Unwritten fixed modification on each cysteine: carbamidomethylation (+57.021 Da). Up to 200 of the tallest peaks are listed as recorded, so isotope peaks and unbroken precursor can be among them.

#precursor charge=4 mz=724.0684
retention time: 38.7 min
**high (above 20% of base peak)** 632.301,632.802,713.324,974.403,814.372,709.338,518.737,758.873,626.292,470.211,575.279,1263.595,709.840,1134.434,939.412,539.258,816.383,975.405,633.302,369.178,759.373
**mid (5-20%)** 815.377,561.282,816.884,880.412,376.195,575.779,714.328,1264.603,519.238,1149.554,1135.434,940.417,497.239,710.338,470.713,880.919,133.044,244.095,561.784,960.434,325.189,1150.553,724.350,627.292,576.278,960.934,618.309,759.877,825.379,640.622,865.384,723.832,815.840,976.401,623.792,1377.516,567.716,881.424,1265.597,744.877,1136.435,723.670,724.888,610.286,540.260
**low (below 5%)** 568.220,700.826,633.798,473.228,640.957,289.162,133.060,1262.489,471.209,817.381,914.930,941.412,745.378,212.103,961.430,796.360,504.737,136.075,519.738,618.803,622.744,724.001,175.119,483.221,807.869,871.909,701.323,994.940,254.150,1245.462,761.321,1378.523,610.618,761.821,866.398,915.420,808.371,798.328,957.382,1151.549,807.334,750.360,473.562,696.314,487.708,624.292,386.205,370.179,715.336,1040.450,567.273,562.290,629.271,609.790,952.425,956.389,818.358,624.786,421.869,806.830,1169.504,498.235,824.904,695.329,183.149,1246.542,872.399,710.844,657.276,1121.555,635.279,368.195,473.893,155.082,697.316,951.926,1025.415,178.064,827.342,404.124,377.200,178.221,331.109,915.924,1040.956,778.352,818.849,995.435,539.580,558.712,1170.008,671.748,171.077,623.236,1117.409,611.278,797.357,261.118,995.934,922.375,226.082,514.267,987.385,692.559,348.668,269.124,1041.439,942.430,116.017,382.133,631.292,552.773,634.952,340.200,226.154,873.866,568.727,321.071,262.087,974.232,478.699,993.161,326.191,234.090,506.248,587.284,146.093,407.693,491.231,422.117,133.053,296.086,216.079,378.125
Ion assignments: 133.044 -> a1, 136.075 -> immonium Y, 155.082 -> internal PG, 175.119 -> y1, 212.103 -> internal NP, 226.082 -> internal EN-H2O, 234.090 -> internal CT-CO, 244.095 -> internal EN, 254.150 -> internal PGV, 262.087 -> internal CT, 269.124 -> internal NPG, 289.162 -> y2, 321.071 -> internal CC, 325.189 -> internal NPI, 326.191 -> internal NPI M+1, 348.668 -> b5++, 368.195 -> internal NPGV, 369.178 -> internal PGVD, 370.179 -> internal PGVD M+1, 376.195 -> y3, 377.200 -> y3 M+1, 404.124 -> internal DQC, 407.693 -> y7++, 421.869 -> b10+++, 422.117 -> internal CCT, 470.211 -> b7++, 470.713 -> b7++ M+1, 473.228 -> b12+++, 473.562 -> b12+++ M+1, 473.893 -> b12+++ M+2, 478.699 -> y8-H2O++, 487.708 -> y8++, 497.239 -> internal PGVDQ, 506.248 -> b13+++, 518.737 -> b8++, 519.238 -> b8++ M+1, 519.738 -> b8++ M+2, 539.258 -> y4, 540.260 -> y4 M+1, 558.712 -> y9-H2O++, 567.716 -> y9++, 568.220 -> y9++ M+1, 575.279 -> b9++, 575.779 -> b9++ M+1, 576.278 -> b9++ M+2, 587.284 -> b15+++, 622.744 -> y10-H2O++, 623.236 -> y10-NH3++, 623.792 -> b10-NH3++, 624.292 -> b10-NH3++ M+1, 626.292 -> y5, 627.292 -> y5 M+1, 632.301 -> b10++, 632.802 -> b10++ M+1, 633.302 -> b10++ M+2, 633.798 -> b10++ M+3, 640.622 -> b16+++, 640.957 -> b16+++ M+1, 700.826 -> b12-NH3++, 701.323 -> b12-NH3++ M+1, 709.338 -> b12++, 709.840 -> b12++ M+1, 710.338 -> b12++ M+2, 710.844 -> b12++ M+3, 713.324 -> y6, 714.328 -> y6 M+1, 715.336 -> y6 M+2, 750.360 -> b13-NH3++, 758.873 -> b13++, 759.373 -> b13++ M+1, 759.877 -> b13++ M+2, 796.360 -> y7-H2O, 797.357 -> y7-H2O M+1, 806.830 -> y14-H2O++, 807.334 -> y14-H2O++ M+1, 807.869 -> b14-NH3++, 808.371 -> b14-NH3++ M+1, 814.372 -> y7, 815.377 -> y7 M+1, 815.840 -> y14++, 816.383 -> b14++, 816.884 -> b14++ M+1, 817.381 -> b14++ M+2, 825.379 -> b6, 871.909 -> b15-NH3++, 880.412 -> b15++, 880.919 -> b15++ M+1, 881.424 -> b15++ M+2, 939.412 -> b7, 940.417 -> b7 M+1, 941.412 -> b7 M+2, 951.926 -> b16-NH3++, 952.425 -> b16-NH3++ M+1, 956.389 -> y8-H2O, 957.382 -> y8-NH3, 960.434 -> b16++, 960.934 -> b16++ M+1, 961.430 -> b16++ M+2, 974.403 -> y8, 975.405 -> y8 M+1, 976.401 -> y8 M+2, 1040.450 -> b17++, 1040.956 -> b17++ M+1, 1117.409 -> y9-NH3, 1121.555 -> a9, 1134.434 -> y9, 1135.434 -> y9 M+1, 1136.435 -> y9 M+2, 1149.554 -> b9, 1150.553 -> b9 M+1, 1151.549 -> b9 M+2, 1169.504 -> b20-NH3++, 1170.008 -> b20-NH3++ M+1, 1245.462 -> y10-NH3, 1262.489 -> y10, 1263.595 -> b10, 1264.603 -> b10 M+1, 1265.597 -> b10 M+2, 1377.516 -> y11, 1378.523 -> y11 M+1
Hits: {"CIRHEENPINPGVDQCCTSSYSNR": "99%"}
PTMs: only the fixed ones; Error: +3.7 ppm; Matched intensity: 84%; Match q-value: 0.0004; Residues whose order the peaks leave open: C1-E5, P11-G12

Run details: The digestion used trypsin. MS instrument: Orbitrap Fusion Lumos | fragmentation: HCD.